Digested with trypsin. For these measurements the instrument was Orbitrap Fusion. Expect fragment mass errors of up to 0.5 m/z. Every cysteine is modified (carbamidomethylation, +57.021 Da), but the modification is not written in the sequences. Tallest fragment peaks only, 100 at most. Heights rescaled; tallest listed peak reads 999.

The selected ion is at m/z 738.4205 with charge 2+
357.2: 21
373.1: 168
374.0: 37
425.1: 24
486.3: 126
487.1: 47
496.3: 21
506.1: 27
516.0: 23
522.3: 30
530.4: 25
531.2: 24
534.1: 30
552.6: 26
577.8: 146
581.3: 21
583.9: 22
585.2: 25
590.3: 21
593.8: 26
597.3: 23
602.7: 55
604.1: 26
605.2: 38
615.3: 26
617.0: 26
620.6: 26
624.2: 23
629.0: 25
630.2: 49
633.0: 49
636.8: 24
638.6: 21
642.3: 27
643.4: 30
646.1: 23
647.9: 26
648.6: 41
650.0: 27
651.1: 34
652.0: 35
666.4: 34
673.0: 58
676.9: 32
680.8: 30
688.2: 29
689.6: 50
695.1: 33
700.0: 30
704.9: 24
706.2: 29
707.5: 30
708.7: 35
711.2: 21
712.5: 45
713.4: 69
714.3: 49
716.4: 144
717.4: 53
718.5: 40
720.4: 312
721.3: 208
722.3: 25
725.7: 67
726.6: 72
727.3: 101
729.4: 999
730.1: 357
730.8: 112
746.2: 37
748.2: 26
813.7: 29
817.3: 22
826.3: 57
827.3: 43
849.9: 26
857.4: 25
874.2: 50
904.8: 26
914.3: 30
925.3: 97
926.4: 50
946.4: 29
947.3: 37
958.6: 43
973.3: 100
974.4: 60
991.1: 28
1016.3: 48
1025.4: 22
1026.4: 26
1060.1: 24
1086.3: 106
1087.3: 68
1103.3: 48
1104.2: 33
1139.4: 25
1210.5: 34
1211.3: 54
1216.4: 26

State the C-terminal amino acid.
R (arginine).

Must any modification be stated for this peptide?
Nope.

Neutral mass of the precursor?
First m/z − 1.00728, then × 2: 1474.826 Da.

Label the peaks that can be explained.
373.1,y3
486.3,y4
585.2,y5
713.4,y6
925.3,y8
534.1,b5-NH3
746.2,b7-NH3
973.3,b9-NH3
1086.3,b10-NH3
729.4,precursor-H2O++
730.1,precursor-NH3++
374.0,y3 isotope
487.1,y4 isotope
926.4,y8 isotope
974.4,b9-NH3 isotope
1087.3,b10-NH3 isotope

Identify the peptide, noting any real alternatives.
{"QHADVVIQVLPTR": "firm, 99%"}

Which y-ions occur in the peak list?
y3, y4, y5, y6 and y8.

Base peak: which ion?
The ion precursor-H2O++ gives the peak at m/z 729.4; it corresponds to the whole peptide after loss of water.

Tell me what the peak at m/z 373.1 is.
For m/z 373.1, the assignment is y3: the last 3 residues (PTR), charge 1+.

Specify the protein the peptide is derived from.
Phosphoribulokinase (KP509_37G044300, A0A8T2Q8H4), residues 253 to 265.